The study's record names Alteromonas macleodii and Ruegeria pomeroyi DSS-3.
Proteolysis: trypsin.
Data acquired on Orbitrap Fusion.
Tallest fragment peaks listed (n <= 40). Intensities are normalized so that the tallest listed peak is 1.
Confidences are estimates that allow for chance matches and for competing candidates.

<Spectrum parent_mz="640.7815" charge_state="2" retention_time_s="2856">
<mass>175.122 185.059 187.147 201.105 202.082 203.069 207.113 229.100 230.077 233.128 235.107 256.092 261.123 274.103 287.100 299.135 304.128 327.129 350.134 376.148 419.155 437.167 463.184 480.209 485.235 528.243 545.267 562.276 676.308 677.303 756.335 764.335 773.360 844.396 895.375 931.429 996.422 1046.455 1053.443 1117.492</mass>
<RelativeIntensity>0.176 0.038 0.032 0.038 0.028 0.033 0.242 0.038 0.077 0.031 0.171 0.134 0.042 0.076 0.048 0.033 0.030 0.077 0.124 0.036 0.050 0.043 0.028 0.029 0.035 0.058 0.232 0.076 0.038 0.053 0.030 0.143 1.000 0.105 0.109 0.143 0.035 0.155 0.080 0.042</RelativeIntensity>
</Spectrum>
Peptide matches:
  YADSAPMPASDR: 99%
Modifications: none
Formula: C53H81N15O20S
Error: -1.4 ppm
Share of listed intensity explained: 68%
Bonds covered: 7 of 11
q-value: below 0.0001
Protein's organism: Ruegeria pomeroyi
Neutral mass: 1279.548 Da
Assignments: 545.267 [y5], 676.308 [y6 +M], 773.360 [y7 +P], 844.396 [y8 +A], 931.429 [y9 +S], 1046.455 [y10 +D], 1117.492 [y11 +A], 235.107 [b2 +YA], 350.134 [b3 +D], 437.167 [b4 +S], 528.243 [y5-NH3], 756.335 [y7-NH3], 419.155 [b4-H2O], 207.113 [a2], 201.105 [internal PM-CO], 229.100 [internal PM], 256.092 [internal ADS-H2O], 274.103 [internal ADS]
Likely co-fragmented peptide: NDGTMSDC[+57.0215]LNR, charge 2, m/z 641.76; its peaks: 230.077 [b2], 287.100 [b3], 562.276 [y4], 677.303 [y5], 764.335 [y6], 895.375 [y7], 996.422 [y8], 1053.443 [y9]